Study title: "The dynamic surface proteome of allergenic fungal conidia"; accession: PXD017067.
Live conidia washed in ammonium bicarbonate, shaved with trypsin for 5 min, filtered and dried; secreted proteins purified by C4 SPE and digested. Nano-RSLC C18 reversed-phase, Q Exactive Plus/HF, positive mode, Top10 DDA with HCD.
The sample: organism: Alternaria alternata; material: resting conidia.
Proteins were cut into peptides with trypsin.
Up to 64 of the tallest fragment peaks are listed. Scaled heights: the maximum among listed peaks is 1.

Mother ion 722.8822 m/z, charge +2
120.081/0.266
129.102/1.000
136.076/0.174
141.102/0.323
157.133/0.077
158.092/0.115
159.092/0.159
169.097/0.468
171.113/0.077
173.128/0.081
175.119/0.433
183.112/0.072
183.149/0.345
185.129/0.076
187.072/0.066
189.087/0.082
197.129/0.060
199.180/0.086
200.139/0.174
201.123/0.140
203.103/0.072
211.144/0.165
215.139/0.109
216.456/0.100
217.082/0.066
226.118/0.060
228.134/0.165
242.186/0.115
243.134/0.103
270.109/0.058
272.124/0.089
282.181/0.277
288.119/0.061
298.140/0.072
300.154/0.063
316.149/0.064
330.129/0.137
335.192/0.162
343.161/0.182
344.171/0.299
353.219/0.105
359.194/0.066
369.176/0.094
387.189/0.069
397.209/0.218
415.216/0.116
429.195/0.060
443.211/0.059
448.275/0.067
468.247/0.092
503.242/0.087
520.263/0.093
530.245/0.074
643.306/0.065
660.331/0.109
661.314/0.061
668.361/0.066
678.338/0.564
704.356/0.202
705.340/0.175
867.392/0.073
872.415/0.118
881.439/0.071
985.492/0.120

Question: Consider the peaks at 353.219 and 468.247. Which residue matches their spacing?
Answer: The spacing comes out at 115.028. That corresponds to aspartate (D), residue mass 115.027.

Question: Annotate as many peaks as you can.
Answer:
335.192	y3 +KST
448.275	y4 +L
169.097	b2 +AP
282.181	b3 +I
353.219	b4 +A
468.247	b5 +D
668.361	b7 +TV
189.087	y2-H2O
141.102	a2
270.109	int(ADT-H2O)
288.119	int(ADT)
298.140	int(DTV-H2O)
300.154	int(IAD)
316.149	int(DTV)
330.129	int(VDD)
387.189	int(ADTV)
397.209	int(PIAD)
415.216	int(DTVV)
429.195	int(VVDD)
443.211	int(VDDL)

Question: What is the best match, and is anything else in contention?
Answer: APIADTVVDDLKST (99%)

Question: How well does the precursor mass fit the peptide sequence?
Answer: From the calculated m/z, 722.8801, an error of +2.9 ppm follows.

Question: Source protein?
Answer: Adenylate kinase (ADK1, A0A177DFE8, Alternaria alternata), residues 2 to 15.

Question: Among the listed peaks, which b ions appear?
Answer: b2, b3, b4, b5 and b7.